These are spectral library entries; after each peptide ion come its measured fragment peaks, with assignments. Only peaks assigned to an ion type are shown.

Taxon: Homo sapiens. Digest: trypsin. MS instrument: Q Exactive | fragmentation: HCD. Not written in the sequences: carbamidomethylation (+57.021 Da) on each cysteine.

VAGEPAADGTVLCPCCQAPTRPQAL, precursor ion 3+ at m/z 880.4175
> {782.451, 100} = y7+
> {699.834, 43} = y12++
> {1398.658, 32} = y12+
> {853.492, 30} = y8+
> {428.251, 22} = y4+
> {1241.580, 21} = b13+
> {968.468, 17} = b11+
> {779.850, 16} = y13++
> {1081.552, 16} = b12+
> {1141.581, 15} = y10+
> {546.179, 13} = PCCQ internal
> {357.176, 13} = b4+
> {391.730, 12} = y7++
> {981.550, 12} = y9+
> {355.162, 11} = AGEP internal
> {617.214, 11} = PCCQA internal
> {950.456, 10} = b11-H2O+
> {869.405, 10} = b10+
> {226.119, 10} = PQ internal
> {418.121, 8} = CPC internal
> {584.353, 8} = y5+
> {596.306, 7} = b7+
> {851.388, 7} = b10-H2O+
> {1063.544, 6} = b12-H2O+
> {329.181, 6} = a4+
> {228.135, 5} = b3+
> {297.157, 4} = QAP internal
> {360.133, 4} = CQA internal
> {187.071, 4} = GE internal
> {771.345, 4} = y13-NH3++
> {1301.620, 4} = y11+
> {691.329, 4} = y12-NH3++
> {1142.046, 4} = y21++
Certainty: very strong